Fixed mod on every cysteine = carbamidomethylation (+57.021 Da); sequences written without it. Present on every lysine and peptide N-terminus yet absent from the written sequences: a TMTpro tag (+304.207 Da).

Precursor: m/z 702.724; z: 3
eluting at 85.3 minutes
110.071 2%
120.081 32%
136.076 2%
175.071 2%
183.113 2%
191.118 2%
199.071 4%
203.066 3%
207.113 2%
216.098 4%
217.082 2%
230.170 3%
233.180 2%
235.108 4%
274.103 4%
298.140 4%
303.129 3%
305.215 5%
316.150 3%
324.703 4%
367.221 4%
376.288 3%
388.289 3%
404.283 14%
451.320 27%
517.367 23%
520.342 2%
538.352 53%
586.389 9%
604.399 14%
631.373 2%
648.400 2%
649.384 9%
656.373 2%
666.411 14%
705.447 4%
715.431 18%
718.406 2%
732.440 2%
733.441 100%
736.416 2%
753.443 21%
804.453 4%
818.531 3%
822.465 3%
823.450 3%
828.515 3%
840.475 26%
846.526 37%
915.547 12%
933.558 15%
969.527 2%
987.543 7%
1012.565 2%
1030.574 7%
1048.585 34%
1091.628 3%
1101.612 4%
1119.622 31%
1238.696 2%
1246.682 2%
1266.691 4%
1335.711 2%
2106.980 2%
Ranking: {"VISELSDAFSSQSK": 0.99}
Modified residues: only the fixed ones | Calculated mass: 2105.1501 Da | Matched intensity: 94% | Bonds covered: 13 of 13 | Organism: Rattus norvegicus | Order not fixed by the main ion series: none
Peak annotations: 120.081 immonium F; 175.071 internal SS; 199.071 internal SE-H2O; 203.066 internal SD; 207.113 internal FS-CO; 216.098 internal SQ; 217.082 internal SE; 235.108 internal FS; 274.103 internal SDA; 298.140 internal LSD-H2O; 303.129 internal SSQ; 305.215 cleaved tag; 316.150 internal LSD; 324.703 y3-H2O++; 376.288 a1; 404.283 b1; 451.320 y1; 517.367 b2; 520.342 y2-H2O; 538.352 y2; 586.389 b3-H2O; 604.399 b3; 648.400 y3-H2O; 649.384 y3-NH3; 666.411 y3; 705.447 a4; 715.431 b4-H2O; 733.441 b4; 736.416 y4-NH3; 753.443 y4; 818.531 a5; 822.465 y5-H2O; 823.450 y5-NH3; 828.515 b5-H2O; 840.475 y5; 846.526 b5; 915.547 b6-H2O; 933.558 b6; 969.527 y6-H2O; 987.543 y6; 1030.574 b7-H2O; 1048.585 b7; 1091.628 a8; 1101.612 b8-H2O; 1119.622 b8; 1238.696 a9; 1266.691 b9; 1335.711 b10-H2O

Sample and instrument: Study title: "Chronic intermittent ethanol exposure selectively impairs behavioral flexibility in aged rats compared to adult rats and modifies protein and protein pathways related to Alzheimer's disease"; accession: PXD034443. The sample comes from Rattus norvegicus. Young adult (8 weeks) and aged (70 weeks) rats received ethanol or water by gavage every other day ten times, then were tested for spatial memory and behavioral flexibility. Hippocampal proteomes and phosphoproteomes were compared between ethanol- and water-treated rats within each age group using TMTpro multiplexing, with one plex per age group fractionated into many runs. The sample: material: hippocampus; time: aged (70 weeks old at start); tmt mix: ethanol gavage and water gavage rats; fraction: 8. Proteolysis was carried out with trypsin. Acquisition instrument: Q Exactive HF.